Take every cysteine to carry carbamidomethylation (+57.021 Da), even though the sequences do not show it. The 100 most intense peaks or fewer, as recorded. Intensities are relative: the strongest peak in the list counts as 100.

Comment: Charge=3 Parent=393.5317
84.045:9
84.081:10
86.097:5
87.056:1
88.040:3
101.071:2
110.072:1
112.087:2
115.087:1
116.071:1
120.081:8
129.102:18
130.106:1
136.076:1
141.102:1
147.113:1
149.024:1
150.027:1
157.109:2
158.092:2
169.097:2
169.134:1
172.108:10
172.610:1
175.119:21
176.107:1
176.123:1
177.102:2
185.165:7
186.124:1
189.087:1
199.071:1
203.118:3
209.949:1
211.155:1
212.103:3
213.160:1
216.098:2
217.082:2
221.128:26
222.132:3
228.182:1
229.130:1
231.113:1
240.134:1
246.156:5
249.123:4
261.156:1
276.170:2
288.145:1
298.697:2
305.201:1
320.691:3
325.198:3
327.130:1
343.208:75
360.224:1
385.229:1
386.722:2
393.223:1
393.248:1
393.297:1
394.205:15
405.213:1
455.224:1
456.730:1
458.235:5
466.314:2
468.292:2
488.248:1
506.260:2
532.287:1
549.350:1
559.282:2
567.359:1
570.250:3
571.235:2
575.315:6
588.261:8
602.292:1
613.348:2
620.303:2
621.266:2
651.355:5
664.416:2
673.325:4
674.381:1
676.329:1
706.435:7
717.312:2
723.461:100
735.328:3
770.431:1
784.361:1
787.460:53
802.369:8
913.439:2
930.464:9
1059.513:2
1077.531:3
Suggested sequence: TFKENTDPAR [99%]
Formula: C50H79N15O18
Theoretical neutral mass: 1177.5728 Da
Precursor mass error: +0.4 ppm
Share of listed intensity explained: 43%
Order not shown by the fragments: none
Fragment matches: imm(E-H2O) (84.045), imm(K-NH3) (84.081), imm(N) (87.056), imm(D) (88.040), imm(R-NH3) (112.087), imm(F) (120.081), y1-H2O+ (157.109), y1-NH3+ (158.092), y3++ (172.108), y3++ M+1 (172.610), y1+ (175.119), y1+ M+1 (176.123), a2+ (221.128), a2+ M+1 (222.132), y2-NH3+ (229.130), b2-H2O+ (231.113), y2+ (246.156), b2+ (249.123), y3-H2O+ (325.198), y3+ (343.208), int FKE (405.213), y8-H2O++ (456.730), y4+ (458.235), b4-H2O+ (488.248), b4+ (506.260), y5+ (559.282), b5-H2O+ (602.292), b5+ (620.303), y6+ (673.325), y7-H2O+ (784.361), y7+ (802.369), y8-NH3+ (913.439), y8+ (930.464), y9-H2O+ (1059.513), y9+ (1077.531)

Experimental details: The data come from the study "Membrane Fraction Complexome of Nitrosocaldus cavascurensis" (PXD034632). The biological material was derived from Candidatus Nitrosocaldus cavascurensis. The sample: material: cell membrane fraction; medium: freshwater medium with 1 mM ammonium chloride and 1 mM pyruvate; setting: bioreactor batch culture at 68 °C, pH 7.0; extract: n-dodecyl-beta-D-maltoside solubilized membrane proteins, blue-native PAGE gel bands. Proteolysis: trypsin. Acquisition instrument: Q Exactive HF. The software merged each recognised isotope cluster into one peak at charge 1.